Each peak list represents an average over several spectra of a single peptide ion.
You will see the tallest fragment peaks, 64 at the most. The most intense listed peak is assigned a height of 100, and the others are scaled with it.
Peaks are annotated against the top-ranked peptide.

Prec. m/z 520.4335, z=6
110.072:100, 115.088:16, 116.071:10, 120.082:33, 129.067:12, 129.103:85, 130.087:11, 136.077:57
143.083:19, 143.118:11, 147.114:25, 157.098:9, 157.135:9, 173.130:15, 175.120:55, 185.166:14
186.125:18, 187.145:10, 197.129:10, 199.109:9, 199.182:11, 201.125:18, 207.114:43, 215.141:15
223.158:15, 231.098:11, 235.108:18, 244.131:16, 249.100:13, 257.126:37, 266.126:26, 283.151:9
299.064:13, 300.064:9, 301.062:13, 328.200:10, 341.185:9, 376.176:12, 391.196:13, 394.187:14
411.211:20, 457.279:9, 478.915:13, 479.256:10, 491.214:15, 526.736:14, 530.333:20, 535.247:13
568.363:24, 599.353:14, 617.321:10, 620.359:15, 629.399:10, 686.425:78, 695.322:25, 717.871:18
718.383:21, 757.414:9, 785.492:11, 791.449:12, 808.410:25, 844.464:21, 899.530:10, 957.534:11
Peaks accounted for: 110.072 [imm H]; 175.120 [y1]; 266.126 [b2]; 718.383 [y12(2+) 13C]; 844.464 [y7]; 717.871 [y12(2+)]; 620.359 [y5]; 394.187 [b3]; 478.915 [y12(3+)]; 249.100 [b2-17]; 535.247 [b10-17(2+)]; 376.176 [b3-18]; 957.534 [y8]; 479.256 [y12(3+) 13C]; 757.414 [y6]
Call: HQQQGGEIHALLLEEPENHLSHVSMKR, probability 0.90
Formula: C133H213N43O42S
Calculated mass: 3116.5574 Da
Bond coverage: 8 of 26
Order not shown by the fragments: H1-Q2, Q4-E15, P16-H19, V23-K26

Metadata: The sample was sourced from Escherichia coli. The fragmentation method was HCD.